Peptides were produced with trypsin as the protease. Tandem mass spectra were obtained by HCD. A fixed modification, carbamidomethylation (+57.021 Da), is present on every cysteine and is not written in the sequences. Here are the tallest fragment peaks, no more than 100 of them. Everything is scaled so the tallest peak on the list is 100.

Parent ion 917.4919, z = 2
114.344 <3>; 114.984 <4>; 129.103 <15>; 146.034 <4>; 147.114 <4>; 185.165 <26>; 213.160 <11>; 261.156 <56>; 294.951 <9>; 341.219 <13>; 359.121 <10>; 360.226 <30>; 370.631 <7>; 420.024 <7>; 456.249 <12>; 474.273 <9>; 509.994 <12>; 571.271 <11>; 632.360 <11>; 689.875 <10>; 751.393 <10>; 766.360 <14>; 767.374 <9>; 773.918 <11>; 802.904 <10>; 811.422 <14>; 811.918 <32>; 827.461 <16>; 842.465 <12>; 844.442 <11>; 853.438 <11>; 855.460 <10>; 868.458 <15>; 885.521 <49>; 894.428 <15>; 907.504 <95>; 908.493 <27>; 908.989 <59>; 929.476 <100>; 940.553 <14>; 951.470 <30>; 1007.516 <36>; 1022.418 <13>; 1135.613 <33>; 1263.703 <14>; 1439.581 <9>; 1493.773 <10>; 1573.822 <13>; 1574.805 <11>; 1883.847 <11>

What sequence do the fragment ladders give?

The neutral mass calculated from the precursor m/z 917.4919 and charge 2+ is 1832.969 Da.

y ladder, read from the C-terminal end, beginning with water plus a proton (19.018):
y1 147.114: +128.096 = K
y ion 261.156: +114.042 = possibly N, or G + G
y ion 360.226: +99.070 = V
y ion 474.273: +114.047 = N
y ion 766.360: +292.087 = a mass that would fit E + Y
y ion 894.428: +128.068 = Q
y ion 1007.516: +113.088 = L/I
y ion 1135.613: +128.097 = K
y ion 1263.703: +128.090 = K
y ion 1493.773: +230.070 = possibly D + D
Difference between MH+ and the last y ion: 340.20 = an unread stretch

b series, read from the N-terminus, beginning at a proton (1.007):
b2 213.160: +212.153 = a mass that would fit L/I + V
b3 341.219: +128.059 = Q
b4 456.249: +115.030 = D
b5 571.271: +115.022 = D
b7 827.461: +256.190 = possibly K + K
b8 940.553: +113.092 = L/I
b ion 1573.822: +633.269 = an unread stretch
Step from the final b ion to the whole peptide (MH+ - H2O): 242.14 = a mass that would fit E + L/I, or K + N

So far the sequence reads <gap 212.153>QDDKKLQ<gap 292.087>NV<gap 114.042>K, with masses in place of the unread parts. Mass does not tell L from I, so L stands for either.

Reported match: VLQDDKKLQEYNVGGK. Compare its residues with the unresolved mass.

VL weighs 212.152, for the gap of 212.153.
EY weighs 292.106, for the gap of 292.087.
GG weighs 114.043, for the gap of 114.042.
Peptide mass: 1832.963 Da (calculated).

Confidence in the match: high, 99%
Peak annotations:
147.114 y1 +K
261.156 y3 +GG
360.226 y4 +V
474.273 y5 +N
766.360 y7 +EY
894.428 y8 +Q
1007.516 y9 +L
1135.613 y10 +K
1263.703 y11 +K
632.360 y11++
689.875 y12++ +D
1493.773 y13 +D
811.422 y14++ +Q
213.160 b2 +VL
341.219 b3 +Q
456.249 b4 +D
571.271 b5 +D
827.461 b7 +KK
940.553 b8 +L
1573.822 b13
844.442 b15++ +GG
129.103 y1-H2O
802.904 y14-NH3++
185.165 a2
908.493 precursor-H2O++
908.989 precursor-NH3++
359.121 int. QDD